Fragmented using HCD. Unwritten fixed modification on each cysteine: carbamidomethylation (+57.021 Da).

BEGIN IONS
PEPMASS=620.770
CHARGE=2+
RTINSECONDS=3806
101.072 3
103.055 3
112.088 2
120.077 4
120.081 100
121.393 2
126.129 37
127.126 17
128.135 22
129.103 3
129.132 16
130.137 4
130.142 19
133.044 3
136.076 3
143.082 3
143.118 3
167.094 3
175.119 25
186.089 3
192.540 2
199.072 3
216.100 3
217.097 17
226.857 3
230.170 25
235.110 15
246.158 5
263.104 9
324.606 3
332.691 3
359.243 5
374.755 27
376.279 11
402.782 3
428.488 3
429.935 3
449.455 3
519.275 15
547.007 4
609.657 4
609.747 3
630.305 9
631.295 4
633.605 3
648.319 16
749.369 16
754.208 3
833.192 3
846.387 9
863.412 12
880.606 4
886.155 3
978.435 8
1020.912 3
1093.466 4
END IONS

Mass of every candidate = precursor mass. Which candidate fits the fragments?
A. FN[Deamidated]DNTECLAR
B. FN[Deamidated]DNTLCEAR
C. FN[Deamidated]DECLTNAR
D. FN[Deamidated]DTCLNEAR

The answer is A.

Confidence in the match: 99%
Annotated peaks: 120.081 (imm(F)) | 175.119 (y1) | 749.369 (y6) | 648.319 (y5) | 235.110 (a2) | 519.275 (y4) | 863.412 (y7) | 846.387 (y7-NH3) | 263.104 (b2) | 630.305 (y5-H2O) | 978.435 (y8) | 359.243 (y3) | 246.158 (y2) | 1093.466 (y9) | 631.295 (y5-NH3) | 216.100 (int(NT)) | 133.044 (imm(C(cam))) | 112.088 (imm(R-NH3))